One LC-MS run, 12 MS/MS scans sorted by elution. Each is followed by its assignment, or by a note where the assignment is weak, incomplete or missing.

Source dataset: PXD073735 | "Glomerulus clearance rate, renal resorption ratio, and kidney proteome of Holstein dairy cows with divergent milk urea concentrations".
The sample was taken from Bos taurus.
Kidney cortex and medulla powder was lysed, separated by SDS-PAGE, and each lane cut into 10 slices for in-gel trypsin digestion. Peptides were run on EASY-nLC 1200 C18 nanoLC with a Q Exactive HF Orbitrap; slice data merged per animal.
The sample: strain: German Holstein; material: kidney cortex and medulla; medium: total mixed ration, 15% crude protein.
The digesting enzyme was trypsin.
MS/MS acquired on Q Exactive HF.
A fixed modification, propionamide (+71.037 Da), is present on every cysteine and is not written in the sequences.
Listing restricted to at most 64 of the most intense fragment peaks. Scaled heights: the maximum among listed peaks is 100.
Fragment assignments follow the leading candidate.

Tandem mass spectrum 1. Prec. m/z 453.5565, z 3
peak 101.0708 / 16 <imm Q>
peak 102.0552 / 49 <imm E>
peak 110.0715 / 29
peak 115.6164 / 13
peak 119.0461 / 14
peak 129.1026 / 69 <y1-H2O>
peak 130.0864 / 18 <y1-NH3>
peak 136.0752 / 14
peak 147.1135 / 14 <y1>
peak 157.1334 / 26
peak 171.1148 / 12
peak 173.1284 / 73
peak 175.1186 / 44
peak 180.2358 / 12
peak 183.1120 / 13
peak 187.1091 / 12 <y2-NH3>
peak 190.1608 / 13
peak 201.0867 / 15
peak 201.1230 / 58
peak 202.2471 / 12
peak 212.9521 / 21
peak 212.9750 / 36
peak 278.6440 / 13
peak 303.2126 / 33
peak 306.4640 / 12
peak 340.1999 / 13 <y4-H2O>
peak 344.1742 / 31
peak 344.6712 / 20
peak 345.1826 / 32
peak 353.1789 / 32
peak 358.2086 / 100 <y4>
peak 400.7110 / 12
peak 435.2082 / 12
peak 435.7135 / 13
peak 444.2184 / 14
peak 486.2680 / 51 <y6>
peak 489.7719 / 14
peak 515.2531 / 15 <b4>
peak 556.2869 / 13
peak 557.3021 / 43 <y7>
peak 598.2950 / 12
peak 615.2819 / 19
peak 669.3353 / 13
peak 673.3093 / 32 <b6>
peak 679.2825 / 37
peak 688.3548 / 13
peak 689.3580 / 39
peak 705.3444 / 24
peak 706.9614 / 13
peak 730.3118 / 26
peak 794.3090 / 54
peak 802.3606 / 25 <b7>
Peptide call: KQEESAEAGAPGGK [90%]
Chemical formula: C55H91N17O23
Backbone bonds with an ion: 6 of 13
Organism: Bos taurus
Residues whose order the peaks leave open: K1-E4, S5-A6, G9-A10, P11-G13

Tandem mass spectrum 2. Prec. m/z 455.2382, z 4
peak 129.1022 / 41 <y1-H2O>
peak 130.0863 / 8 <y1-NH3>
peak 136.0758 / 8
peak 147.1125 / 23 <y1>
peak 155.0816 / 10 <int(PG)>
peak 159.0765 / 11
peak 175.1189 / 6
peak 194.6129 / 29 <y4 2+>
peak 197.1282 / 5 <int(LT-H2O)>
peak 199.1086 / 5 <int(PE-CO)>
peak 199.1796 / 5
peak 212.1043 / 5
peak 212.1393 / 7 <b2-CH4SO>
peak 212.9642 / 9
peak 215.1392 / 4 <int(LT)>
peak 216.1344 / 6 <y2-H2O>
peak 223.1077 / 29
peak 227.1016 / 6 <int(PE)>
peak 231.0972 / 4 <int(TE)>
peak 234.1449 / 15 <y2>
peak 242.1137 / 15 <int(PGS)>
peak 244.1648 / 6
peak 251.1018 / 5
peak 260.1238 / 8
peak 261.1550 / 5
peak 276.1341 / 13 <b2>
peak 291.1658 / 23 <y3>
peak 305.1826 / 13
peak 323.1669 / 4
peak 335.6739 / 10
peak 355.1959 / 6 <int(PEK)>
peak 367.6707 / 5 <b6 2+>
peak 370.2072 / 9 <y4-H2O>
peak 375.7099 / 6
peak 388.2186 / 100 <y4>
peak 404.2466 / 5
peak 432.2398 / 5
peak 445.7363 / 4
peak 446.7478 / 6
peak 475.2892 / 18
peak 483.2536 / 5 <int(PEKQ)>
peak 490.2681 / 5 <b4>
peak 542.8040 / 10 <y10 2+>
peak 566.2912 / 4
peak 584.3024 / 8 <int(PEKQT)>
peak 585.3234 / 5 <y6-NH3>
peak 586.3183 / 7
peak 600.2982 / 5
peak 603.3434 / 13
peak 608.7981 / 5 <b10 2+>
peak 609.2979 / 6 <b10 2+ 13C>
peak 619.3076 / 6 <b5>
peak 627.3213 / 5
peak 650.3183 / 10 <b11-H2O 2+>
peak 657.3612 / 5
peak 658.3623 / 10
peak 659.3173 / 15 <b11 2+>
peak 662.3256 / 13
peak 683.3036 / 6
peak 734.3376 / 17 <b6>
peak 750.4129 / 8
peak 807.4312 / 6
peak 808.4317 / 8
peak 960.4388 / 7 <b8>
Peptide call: M[Oxidation]KLTEDPEKQTLPGSK [99%]
Chemical formula: C77H132N20O28S
Backbone bonds with an ion: 11 of 15
Residues whose order the peaks leave open: M1-K2, L3-T4, P7-E8, K9-Q10

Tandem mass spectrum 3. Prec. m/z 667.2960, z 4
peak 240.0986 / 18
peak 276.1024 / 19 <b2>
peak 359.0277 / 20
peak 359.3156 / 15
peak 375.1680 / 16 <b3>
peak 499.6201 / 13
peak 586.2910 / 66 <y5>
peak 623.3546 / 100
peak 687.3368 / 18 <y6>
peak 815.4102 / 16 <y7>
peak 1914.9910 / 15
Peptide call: M[Oxidation]QVDQEEPHVEEQQQQTPAENR [60%]; anything else [40%]

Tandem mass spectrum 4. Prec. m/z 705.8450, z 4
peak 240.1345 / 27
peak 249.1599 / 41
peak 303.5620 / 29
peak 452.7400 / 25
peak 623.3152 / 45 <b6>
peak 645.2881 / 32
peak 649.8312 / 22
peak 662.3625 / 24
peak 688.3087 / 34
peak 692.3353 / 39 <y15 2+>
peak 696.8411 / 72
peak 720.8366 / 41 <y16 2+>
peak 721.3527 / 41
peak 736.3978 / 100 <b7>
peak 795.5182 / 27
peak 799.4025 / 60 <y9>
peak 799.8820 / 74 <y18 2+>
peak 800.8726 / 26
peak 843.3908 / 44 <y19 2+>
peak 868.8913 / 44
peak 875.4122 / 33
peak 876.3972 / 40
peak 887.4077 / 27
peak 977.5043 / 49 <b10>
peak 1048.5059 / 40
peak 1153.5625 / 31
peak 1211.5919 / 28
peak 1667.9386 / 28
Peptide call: APPQTQLPSGASSGTGSTSATHGGGPTPGTR [90%]
Chemical formula: C115H186N38O45
Backbone bonds with an ion: 8 of 30
Residues whose order the peaks leave open: A1-Q6, P8-G10, A11-S12, G14-T15, S17-H22, G23-R31

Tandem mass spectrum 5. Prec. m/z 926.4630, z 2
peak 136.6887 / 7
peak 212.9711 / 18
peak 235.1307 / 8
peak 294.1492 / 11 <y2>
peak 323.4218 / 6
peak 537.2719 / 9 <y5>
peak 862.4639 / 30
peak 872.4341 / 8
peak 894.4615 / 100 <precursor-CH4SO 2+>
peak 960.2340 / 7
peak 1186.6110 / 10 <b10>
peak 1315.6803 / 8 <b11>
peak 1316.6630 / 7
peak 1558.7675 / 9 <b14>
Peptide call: TIRPM[Oxidation]DIETIEGSVM[Oxidation]K [60%]; anything else [40%]

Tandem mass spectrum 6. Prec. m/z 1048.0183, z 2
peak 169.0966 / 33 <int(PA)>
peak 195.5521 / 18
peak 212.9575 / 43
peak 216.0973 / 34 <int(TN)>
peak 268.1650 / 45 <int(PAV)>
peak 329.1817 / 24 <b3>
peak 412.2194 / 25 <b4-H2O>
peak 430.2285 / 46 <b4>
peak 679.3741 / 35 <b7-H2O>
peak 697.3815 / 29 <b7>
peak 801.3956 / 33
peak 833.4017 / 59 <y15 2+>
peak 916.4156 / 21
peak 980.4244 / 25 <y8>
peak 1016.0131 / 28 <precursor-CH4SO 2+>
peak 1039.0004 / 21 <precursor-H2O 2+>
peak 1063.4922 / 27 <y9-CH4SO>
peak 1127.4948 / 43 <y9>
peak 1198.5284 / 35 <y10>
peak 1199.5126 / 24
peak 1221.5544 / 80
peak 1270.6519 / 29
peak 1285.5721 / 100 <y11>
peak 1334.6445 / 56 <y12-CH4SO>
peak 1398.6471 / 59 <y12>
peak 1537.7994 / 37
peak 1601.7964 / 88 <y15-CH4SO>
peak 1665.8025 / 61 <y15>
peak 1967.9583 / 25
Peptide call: LTNTPAVISAFSTM[Oxidation]M[Oxidation]SVHR [90%]
Chemical formula: C89H147N25O29S2
Backbone bonds with an ion: 7 of 18
Organism: Bos taurus
Residues whose order the peaks leave open: L1-N3, P5-V7, S12-R19

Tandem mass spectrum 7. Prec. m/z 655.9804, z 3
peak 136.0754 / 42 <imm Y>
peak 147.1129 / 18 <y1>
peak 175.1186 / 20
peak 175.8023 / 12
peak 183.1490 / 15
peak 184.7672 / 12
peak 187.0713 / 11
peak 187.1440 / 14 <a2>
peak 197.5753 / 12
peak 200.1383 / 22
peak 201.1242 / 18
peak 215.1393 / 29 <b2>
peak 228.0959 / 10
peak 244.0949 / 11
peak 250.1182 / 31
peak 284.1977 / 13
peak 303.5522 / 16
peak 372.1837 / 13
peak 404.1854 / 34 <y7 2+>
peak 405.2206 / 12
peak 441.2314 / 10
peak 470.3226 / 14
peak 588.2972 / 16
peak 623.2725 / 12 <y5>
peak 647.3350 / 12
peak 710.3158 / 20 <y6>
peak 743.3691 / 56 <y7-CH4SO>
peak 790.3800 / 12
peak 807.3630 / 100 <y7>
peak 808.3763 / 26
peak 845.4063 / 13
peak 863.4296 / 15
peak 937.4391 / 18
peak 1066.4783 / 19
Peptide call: LTYSTTLTMFPSTNNM[Oxidation]K [90%]
Chemical formula: C85H136N20O29S2
Backbone bonds with an ion: 5 of 16
Residues whose order the peaks leave open: L1-T2, Y3-F10, T13-M16

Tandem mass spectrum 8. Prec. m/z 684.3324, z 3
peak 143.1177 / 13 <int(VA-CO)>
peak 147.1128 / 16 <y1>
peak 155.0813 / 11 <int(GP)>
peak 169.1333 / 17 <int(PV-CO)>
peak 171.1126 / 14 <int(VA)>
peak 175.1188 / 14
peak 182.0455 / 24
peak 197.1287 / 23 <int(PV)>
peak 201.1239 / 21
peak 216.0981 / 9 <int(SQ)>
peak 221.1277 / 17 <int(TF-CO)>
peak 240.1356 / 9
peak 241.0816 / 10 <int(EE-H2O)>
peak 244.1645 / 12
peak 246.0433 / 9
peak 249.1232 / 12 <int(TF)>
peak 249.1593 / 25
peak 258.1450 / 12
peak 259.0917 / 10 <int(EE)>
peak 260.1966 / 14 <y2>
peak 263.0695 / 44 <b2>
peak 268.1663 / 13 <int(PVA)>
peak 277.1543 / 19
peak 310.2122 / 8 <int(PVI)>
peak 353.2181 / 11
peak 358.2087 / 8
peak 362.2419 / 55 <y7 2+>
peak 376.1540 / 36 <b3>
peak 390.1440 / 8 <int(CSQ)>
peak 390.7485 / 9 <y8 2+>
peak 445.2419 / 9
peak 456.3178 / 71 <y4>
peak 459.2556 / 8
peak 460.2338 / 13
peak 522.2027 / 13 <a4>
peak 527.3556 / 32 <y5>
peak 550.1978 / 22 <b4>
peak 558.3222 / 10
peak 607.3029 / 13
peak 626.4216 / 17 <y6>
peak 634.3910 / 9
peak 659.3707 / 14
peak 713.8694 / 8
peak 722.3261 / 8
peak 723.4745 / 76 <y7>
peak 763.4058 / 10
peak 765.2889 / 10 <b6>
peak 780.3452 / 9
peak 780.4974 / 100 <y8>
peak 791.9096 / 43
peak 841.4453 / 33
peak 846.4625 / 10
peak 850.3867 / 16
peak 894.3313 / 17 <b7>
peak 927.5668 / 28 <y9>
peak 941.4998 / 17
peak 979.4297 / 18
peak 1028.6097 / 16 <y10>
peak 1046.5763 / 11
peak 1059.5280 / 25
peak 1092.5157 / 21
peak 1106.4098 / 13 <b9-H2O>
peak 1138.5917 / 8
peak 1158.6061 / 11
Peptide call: DM[Oxidation]LCSQEETFGPVAPVIK [99%]
Chemical formula: C89H143N21O30S2
Backbone bonds with an ion: 14 of 17
Organism: Bos taurus
Residues whose order the peaks leave open: D1-M2, S5-Q6, P15-V16
Probable co-eluting peptide: YLLEQDFPGMR (2+, m/z 684.83): y1 175.1188, b2 277.1543, y4 460.2338, y5 607.3029, y6 722.3261, y7 850.3867, y8 979.4297, y9 1092.5157

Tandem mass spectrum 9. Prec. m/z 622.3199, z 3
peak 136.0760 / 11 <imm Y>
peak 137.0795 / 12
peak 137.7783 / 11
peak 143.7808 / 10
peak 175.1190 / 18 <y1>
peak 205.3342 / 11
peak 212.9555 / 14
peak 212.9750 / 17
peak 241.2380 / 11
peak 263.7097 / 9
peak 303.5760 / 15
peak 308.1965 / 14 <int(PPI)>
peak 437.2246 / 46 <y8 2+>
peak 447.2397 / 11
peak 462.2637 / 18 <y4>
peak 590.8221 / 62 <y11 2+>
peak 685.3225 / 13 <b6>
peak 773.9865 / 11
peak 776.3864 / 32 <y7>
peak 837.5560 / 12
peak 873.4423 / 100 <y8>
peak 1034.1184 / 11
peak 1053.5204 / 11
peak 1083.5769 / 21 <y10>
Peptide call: SSFSIYPPIPGQESSLR [90%]
Chemical formula: C84H129N21O27
Backbone bonds with an ion: 6 of 16
Organism: Bos taurus
Residues whose order the peaks leave open: S1-Y6, P8-I9, G11-E13, S14-L16

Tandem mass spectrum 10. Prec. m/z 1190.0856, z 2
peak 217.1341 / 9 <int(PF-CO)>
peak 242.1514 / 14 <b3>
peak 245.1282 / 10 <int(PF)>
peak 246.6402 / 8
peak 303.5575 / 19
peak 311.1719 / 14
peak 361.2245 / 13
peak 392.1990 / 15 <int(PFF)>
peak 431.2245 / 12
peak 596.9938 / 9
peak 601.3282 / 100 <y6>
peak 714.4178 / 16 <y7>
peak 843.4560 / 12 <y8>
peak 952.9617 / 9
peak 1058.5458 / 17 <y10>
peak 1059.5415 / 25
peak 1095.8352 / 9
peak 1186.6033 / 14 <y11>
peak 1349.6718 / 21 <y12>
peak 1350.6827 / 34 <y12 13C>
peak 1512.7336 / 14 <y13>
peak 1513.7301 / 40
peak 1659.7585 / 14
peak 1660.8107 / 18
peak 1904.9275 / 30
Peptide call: LAGFSPFFYYQSQELPNGSVK [90%]
Chemical formula: C113H159N25O32
Backbone bonds with an ion: 8 of 20
Organism: Bos taurus
Residues whose order the peaks leave open: L1-G3, F4-F8, S12-Q13, P16-K21

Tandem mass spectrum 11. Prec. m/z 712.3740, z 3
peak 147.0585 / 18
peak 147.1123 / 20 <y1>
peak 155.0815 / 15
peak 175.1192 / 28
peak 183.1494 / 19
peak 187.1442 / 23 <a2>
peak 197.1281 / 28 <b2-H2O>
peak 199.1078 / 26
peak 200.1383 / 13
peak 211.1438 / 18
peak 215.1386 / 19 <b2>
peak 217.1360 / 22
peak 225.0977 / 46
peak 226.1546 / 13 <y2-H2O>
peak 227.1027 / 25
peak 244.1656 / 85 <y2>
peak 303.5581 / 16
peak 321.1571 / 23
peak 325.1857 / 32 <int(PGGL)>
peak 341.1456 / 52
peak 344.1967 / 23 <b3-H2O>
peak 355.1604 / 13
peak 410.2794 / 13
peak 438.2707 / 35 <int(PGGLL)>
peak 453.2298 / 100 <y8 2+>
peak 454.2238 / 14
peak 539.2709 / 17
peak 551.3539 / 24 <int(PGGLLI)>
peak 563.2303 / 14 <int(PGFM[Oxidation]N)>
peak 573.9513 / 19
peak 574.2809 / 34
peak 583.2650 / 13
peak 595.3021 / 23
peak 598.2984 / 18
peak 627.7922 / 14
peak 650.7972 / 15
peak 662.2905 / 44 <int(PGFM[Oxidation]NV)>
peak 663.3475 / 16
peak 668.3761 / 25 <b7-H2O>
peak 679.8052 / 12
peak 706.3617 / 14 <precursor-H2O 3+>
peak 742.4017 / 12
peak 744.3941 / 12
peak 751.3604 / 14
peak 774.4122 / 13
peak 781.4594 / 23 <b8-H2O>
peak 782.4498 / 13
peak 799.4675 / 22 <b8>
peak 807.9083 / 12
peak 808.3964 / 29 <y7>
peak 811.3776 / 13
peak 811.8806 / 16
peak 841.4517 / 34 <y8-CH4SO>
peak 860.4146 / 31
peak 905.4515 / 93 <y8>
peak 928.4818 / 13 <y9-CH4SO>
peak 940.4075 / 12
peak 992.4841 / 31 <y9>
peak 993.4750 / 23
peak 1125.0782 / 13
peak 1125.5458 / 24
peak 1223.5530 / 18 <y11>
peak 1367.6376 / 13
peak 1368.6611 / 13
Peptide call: LTFPGGLLIGCSPGFM[Oxidation]NVPK [90%]
Chemical formula: C98H155N23O26S2
Backbone bonds with an ion: 8 of 19
Organism: Bos taurus
Residues whose order the peaks leave open: L1-T2, F3-L8, G10-C11, G14-V18

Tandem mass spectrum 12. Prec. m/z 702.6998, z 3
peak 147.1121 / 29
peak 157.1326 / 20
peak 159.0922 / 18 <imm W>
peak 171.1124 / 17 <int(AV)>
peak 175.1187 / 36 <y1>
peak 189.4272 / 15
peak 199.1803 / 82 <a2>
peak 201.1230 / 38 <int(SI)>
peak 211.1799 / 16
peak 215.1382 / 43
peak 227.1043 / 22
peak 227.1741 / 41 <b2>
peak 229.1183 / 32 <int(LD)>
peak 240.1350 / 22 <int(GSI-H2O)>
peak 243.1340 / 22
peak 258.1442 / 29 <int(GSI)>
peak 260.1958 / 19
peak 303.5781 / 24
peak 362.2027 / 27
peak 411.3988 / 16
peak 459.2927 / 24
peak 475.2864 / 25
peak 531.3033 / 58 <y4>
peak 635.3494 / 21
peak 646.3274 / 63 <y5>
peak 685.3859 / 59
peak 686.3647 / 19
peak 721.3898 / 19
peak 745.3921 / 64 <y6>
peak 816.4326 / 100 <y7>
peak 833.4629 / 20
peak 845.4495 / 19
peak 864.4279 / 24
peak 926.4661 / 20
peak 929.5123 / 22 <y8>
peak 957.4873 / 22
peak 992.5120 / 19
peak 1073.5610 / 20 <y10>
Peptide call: LILDSGVSM[Oxidation]TGSIAVDWIGR [90%]
Chemical formula: C92H152N24O30S
Backbone bonds with an ion: 8 of 19
Organism: Bos taurus
Residues whose order the peaks leave open: L3-T10, G11-S12, W17-G19